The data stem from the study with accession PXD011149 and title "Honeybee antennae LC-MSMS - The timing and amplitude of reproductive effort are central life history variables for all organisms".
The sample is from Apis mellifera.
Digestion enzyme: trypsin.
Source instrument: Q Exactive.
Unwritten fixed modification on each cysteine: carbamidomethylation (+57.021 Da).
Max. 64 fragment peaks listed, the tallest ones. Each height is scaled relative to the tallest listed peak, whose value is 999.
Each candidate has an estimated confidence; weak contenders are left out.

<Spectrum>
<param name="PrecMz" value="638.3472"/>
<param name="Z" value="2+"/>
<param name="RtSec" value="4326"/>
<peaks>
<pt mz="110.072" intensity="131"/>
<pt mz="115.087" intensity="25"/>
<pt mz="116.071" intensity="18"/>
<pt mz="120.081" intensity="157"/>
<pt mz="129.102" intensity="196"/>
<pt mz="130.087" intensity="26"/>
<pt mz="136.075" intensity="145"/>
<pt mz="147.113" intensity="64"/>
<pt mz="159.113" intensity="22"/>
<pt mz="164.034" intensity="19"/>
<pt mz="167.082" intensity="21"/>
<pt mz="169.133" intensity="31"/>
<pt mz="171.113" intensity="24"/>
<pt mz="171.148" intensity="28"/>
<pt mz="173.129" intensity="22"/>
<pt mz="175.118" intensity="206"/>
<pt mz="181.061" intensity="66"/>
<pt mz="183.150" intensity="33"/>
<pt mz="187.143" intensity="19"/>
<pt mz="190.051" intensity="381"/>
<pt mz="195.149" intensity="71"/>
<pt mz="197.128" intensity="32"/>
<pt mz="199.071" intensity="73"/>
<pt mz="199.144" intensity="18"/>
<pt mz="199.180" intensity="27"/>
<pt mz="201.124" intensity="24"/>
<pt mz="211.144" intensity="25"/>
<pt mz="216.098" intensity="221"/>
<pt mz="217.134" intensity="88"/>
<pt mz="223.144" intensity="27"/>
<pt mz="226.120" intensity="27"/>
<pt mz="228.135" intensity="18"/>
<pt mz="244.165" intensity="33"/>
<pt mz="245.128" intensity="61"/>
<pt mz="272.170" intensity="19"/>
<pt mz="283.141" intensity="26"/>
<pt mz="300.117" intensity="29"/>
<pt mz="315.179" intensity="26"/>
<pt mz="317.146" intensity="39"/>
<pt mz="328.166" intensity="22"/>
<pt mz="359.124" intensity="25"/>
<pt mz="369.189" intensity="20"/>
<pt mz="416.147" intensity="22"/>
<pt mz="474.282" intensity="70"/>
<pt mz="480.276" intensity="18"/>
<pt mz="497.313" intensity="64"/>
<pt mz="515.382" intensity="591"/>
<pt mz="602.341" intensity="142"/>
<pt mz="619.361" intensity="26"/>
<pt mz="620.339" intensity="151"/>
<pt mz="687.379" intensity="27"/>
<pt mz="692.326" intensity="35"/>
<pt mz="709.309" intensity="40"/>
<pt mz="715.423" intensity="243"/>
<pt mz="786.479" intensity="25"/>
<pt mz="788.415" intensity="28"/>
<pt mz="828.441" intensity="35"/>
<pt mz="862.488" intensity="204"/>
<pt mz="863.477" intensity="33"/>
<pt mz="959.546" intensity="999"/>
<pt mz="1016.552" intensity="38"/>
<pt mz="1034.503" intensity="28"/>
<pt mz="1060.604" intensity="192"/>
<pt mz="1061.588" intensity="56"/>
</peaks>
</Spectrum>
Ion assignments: y1 +R (175.118); y3 +WL (474.282); y4 +Q (602.341); y5 +I (715.423); y6 +F (862.488); y7 +P (959.546); y7(2+) (480.276); b2 +SQ (216.098); b3 +T (317.146); b2-17 (199.071); b3-17 (300.117); int(PF-28) (217.134); int(PF) (245.128); immonium F (120.081)
What it could be: {"SQTPFIQWLR": "almost certain"}
Formula: C60H90N16O15
Theoretical neutral mass: 1274.6772 Da
Error: +2.1 ppm
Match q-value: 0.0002
Neutral mass: 1274.680 Da